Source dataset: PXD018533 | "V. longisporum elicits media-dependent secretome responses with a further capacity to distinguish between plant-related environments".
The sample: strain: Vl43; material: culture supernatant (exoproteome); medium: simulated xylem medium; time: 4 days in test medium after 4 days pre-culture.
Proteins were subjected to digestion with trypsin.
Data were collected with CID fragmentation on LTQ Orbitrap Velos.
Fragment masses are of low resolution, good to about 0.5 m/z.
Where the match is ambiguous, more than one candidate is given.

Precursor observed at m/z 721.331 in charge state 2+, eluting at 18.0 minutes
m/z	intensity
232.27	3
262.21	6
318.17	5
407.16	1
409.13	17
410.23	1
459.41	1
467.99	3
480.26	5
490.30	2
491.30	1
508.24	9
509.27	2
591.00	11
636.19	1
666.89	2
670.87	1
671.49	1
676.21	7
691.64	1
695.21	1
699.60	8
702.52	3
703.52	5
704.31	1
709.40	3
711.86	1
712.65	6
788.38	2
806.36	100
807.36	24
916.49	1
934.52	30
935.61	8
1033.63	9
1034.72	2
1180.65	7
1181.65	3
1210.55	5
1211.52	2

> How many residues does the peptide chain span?
Residues: 12.

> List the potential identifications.
TC[Carbamidomethyl]FVKPSC[Carbamidomethyl]TEGR
ID confidence: 0.99

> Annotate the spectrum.
806.36 y7 | 934.52 y8 | 807.36 y7 isotope | 409.13 b3 | 591.00 y10++ | 1033.63 y9 | 508.24 b4 | 935.61 y8 isotope | 1180.65 y10 | 712.65 precursor-H2O++ | 262.21 b2 | 1210.55 b10 | 480.26 a4 | 232.27 y2 | 467.99 y8++ | 709.40 y6 | 1181.65 y10 isotope | 1034.72 y9 isotope | 788.38 y7-H2O | 509.27 b4 isotope | 1211.52 b10 isotope | 410.23 b3 isotope